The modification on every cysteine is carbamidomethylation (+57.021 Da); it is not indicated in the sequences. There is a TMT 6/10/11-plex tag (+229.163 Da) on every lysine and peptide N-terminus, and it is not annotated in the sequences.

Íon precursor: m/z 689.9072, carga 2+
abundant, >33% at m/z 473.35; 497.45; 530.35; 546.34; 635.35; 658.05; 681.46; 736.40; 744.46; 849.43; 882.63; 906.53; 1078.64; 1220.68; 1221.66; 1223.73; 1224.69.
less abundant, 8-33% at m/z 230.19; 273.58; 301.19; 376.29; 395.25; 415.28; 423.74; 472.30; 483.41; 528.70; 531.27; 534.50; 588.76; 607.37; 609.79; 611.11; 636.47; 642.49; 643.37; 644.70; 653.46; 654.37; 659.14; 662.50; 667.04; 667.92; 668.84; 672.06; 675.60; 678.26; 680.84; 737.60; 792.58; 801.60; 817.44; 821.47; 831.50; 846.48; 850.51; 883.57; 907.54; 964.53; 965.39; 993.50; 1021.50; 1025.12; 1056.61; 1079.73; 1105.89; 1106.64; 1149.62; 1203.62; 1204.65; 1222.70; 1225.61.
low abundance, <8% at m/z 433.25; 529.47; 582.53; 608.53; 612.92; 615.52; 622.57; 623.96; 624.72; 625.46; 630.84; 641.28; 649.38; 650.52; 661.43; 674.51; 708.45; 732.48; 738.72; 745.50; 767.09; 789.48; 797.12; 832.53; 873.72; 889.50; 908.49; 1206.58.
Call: ANGYTLGPK
P(correct): 99%
Modifications: only the fixed ones; Precursor error: -1.7 ppm; Share of listed intensity explained: 37%; From protein: Nebulin (Neb, A0A571BF58); Residues: 5718-5726; Species: Mus musculus; Precursor neutral mass: 1377.800 Da; Residues the ladder does not order: none
Fragment annotation:
- 376.29: y1
- 473.35: y2
- 530.35: y3
- 643.37: y4
- 744.46: y5
- 907.54: y6
- 964.53: y7
- 1078.64: y8
- 301.19: b1
- 415.28: b2
- 472.30: b3
- 635.35: b4
- 736.40: b5
- 849.43: b6
- 906.53: b7
- 625.46: y4-H2O
- 831.50: b6-H2O
- 607.37: a4
- 708.45: a5
- 821.47: a6
- 680.84: precursor-H2O²⁺
- 531.27: y3+i
- 636.47: b4+i
- 745.50: y5+i
- 850.51: b6+i
- 908.49: y6+i
- 965.39: y7+i
- 1079.73: y8+i

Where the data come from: Species sampled: Mus musculus. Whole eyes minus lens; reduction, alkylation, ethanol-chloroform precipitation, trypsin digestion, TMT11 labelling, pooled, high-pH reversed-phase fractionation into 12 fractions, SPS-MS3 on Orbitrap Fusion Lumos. The digestion used trypsin. Tandem mass spectra were obtained on Orbitrap Fusion Lumos by means of CID fragmentation. Fragment m/z values are accurate only to about 0.5.